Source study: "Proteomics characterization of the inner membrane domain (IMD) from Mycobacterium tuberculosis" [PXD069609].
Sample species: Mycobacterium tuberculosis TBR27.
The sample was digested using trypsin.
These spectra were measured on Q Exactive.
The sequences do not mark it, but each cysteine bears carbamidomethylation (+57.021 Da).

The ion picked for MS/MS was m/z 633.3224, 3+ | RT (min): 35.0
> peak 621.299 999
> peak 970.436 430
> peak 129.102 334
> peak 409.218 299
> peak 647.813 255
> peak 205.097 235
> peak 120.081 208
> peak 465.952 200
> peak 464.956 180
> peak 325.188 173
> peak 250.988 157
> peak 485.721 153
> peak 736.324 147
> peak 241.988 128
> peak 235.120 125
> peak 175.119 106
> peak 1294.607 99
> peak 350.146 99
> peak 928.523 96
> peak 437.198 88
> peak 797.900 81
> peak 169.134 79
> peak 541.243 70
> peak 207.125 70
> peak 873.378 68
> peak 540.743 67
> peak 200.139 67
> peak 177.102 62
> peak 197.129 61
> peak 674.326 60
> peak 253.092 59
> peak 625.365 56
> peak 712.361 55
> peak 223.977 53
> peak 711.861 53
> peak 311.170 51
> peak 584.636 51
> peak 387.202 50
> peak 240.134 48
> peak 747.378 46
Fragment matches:
  175.119 y(1) +R
  409.218 y(3) +YA
  621.299 y(5) +PD
  736.324 y(6) +D
  873.378 y(7) +H
  437.198 y(7)++
  970.436 y(8) +P
  485.721 y(8)++
  1294.607 y(11) +PVQ
  647.813 y(11)++
  711.861 y(12)++ +K
  747.378 y(13)++ +A
  797.900 y(14)++ +T
  205.097 b(2) +FG
  928.523 b(9)
  540.743 y(9)-H2O++
  541.243 y(9)-NH3++
  387.202 b(4)-H2O
  177.102 a(2)
  169.134 int PV-CO
  197.129 int PV
  200.139 int AK
  207.125 int PH-CO
  235.120 int PH
  253.092 int HD
  325.188 int PVQ
  350.146 int PHD
  674.326 int PVQPHD
  120.081 immonium F
  712.361 y(12)++ isotope
Proposed peptide: FGVTAKPVQPHDPDYAR (99%)
Calculated mass: 1896.9482 Da; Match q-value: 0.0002; Measured neutral mass: 1896.945 Da; Residues the ladder does not order: F1-G2, P7-Q9, P13-D14, Y15-A16